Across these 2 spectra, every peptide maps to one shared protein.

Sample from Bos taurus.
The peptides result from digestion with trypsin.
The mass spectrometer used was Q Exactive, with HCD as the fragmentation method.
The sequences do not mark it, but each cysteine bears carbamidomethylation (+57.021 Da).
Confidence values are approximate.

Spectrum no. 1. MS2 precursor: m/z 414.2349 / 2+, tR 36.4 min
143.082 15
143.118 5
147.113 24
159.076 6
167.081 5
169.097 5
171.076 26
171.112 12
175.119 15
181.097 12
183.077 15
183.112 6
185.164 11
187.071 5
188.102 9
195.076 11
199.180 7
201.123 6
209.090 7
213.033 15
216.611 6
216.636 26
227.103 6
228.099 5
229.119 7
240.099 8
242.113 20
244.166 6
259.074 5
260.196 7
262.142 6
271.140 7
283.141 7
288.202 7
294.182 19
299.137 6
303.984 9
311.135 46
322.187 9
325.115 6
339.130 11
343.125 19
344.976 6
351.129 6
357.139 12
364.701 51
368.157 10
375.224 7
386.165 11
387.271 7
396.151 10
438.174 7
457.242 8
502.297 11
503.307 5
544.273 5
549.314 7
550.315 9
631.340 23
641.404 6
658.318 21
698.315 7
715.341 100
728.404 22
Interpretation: VPEDVLR
How sure: confident
Fragment ions:
143.082 15 ?
143.118 5 ?
147.113 24 ?
159.076 6 ?
167.081 5 ?
169.097 5 ?
171.076 26 ?
171.112 12 ?
175.119 15 y_1
181.097 12 ?
183.077 15 ?
183.112 6 ?
185.164 11 ?
187.071 5 ?
188.102 9 ?
195.076 11 ?
199.180 7 ?
201.123 6 ?
209.090 7 ?
213.033 15 ?
216.611 6 ?
216.636 26 ?
227.103 6 ?
228.099 5 ?
229.119 7 ?
240.099 8 ?
242.113 20 ?
244.166 6 ?
259.074 5 ?
260.196 7 ?
262.142 6 ?
271.140 7 ?
283.141 7 ?
288.202 7 y_2
294.182 19 ?
299.137 6 ?
303.984 9 ?
311.135 46 ?
322.187 9 ?
325.115 6 ?
339.130 11 ?
343.125 19 ?
344.976 6 ?
351.129 6 ?
357.139 12 ?
364.701 51 y_6^2+
368.157 10 ?
375.224 7 ?
386.165 11 ?
387.271 7 y_3
396.151 10 ?
438.174 7 ?
457.242 8 ?
502.297 11 y_4
503.307 5 ?
544.273 5 ?
549.314 7 ?
550.315 9 ?
631.340 23 y_5
641.404 6 ?
658.318 21 ?
698.315 7 ?
715.341 100 ?
728.404 22 ?
Probably co-isolated: IGNSYFK (2+), giving 147.11 = y_1 | 171.11 = b_2 | 294.18 = y_2 | 457.24 = y_3 | 544.27 = y_4 | 658.32 = y_5 | 715.34 = y_6

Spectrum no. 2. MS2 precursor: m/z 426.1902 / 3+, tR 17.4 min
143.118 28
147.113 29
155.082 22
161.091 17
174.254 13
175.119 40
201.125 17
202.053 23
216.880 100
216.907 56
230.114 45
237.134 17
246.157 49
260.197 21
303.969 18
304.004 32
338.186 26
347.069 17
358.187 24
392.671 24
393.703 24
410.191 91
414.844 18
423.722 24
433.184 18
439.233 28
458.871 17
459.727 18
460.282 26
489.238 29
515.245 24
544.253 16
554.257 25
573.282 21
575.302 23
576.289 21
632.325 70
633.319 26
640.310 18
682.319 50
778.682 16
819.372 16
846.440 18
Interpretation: NDEVHQDTYR
How sure: confident
Fragment ions:
143.118 28 ?
147.113 29 ?
155.082 22 ?
161.091 17 ?
174.254 13 ?
175.119 40 y_1
201.125 17 ?
202.053 23 ?
216.880 100 ?
216.907 56 ?
230.114 45 ?
237.134 17 ?
246.157 49 ?
260.197 21 ?
303.969 18 ?
304.004 32 ?
338.186 26 y_2
347.069 17 ?
358.187 24 ?
392.671 24 ?
393.703 24 ?
410.191 91 y_6^2+
414.844 18 ?
423.722 24 ?
433.184 18 ?
439.233 28 y_3
458.871 17 ?
459.727 18 y_7^2+
460.282 26 ?
489.238 29 ?
515.245 24 y_8-H2O^2+
544.253 16 ?
554.257 25 y_4
573.282 21 ?
575.302 23 ?
576.289 21 ?
632.325 70 ?
633.319 26 ?
640.310 18 ?
682.319 50 y_5
778.682 16 ?
819.372 16 y_6
846.440 18 ?

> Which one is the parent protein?
TBC1 domain family member 22A (TBC1D22A, A0A3Q1M7I1).

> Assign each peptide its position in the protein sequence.
NDEVHQDTYR (258-267), VPEDVLR (340-346).

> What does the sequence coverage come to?
17 out of 567 residues (3%).